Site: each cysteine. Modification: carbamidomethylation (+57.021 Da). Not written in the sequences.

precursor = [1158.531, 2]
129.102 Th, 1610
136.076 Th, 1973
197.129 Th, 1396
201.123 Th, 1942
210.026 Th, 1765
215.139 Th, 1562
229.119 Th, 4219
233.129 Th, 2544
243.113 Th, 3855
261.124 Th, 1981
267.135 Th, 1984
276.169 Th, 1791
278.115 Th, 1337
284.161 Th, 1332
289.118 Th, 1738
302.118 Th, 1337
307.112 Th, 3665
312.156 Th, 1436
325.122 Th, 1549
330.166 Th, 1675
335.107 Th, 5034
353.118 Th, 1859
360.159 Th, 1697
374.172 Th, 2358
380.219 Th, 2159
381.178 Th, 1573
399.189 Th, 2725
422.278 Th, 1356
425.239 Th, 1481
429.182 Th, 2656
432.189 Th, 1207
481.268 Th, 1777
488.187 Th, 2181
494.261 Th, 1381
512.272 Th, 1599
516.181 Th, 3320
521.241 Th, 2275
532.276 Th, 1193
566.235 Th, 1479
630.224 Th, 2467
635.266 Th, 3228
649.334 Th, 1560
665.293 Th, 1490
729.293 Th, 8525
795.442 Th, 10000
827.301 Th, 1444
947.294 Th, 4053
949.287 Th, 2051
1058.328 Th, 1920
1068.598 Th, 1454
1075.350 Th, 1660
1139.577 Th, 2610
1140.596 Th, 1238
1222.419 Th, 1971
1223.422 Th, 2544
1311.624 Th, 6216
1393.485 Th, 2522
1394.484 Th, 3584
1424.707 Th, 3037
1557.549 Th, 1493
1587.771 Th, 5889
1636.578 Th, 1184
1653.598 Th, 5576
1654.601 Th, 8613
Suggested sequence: (+42.01)-M(+15.99)YYNVYIGDNTEPFEFKK
Conf.: leaning
Annotated peaks:
* 129.102 = y1-H2O
* 136.076 = imm Y
* 289.118 = b2-CH4SO
* 325.122 = a2
* 335.107 = b2-H2O
* 353.118 = b2
* 374.172 = internal-EPF
* 422.278 = y3
* 488.187 = a3
* 516.181 = b3
* 521.241 = internal-PFEF
* 630.224 = b4
* 649.334 = internal-PFEFK
* 665.293 = b5-CH4SO
* 729.293 = b5
* 795.442 = y6
* 1139.577 = y9
* 1311.624 = y11
* 1424.707 = y12
* 1587.771 = y13

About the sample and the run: organism=Prevotella intermedia ATCC 25611 = DSM 20706. Sample conditions: strain: ATCC 25611. The digesting enzyme was trypsin. The peptides were measured on Orbitrap Fusion Lumos.